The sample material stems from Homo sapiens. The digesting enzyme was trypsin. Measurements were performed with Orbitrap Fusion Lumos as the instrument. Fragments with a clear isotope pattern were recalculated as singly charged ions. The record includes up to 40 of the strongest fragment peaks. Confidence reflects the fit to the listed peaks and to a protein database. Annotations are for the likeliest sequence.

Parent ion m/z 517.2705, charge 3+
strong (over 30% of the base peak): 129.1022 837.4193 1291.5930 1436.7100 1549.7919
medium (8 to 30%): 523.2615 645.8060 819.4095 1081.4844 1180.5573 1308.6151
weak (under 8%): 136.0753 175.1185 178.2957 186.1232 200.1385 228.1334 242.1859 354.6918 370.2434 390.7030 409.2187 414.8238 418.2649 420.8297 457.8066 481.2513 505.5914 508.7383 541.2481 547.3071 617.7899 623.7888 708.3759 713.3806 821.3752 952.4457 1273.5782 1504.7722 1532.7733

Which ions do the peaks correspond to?
175.1185: y(1)+, 409.2187: y(3)+, 523.2615: y(4)+, 708.3759: y(5)+, 354.6918: y(5)++, 837.4193: y(6)+, 952.4457: y(7)+, 1081.4844: y(8)+, 541.2481: y(8)++, 1180.5573: y(9)+, 1308.6151: y(10)+, 1436.7100: y(11)+, 242.1859: b(2)+, 370.2434: b(3)+, 713.3806: b(6)+, 819.4095: y(6)-H2O+, 1291.5930: y(10)-NH3+, 645.8060: y(10)-H2O++, 1549.7919: p+, 200.1385: internal QV-CO, 228.1334: internal QV

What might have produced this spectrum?
LKQVEDEK(+57.02)NSFR
Confidence: highly likely, 90%
Also possible: none

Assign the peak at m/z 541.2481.
The ion observed at m/z 541.2481 is y(8)++. It represents the last 8 residues (EDEKNSFR), charge 2+.

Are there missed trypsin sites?
Missed after K2; count 1.

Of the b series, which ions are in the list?
b2, b3 and b6.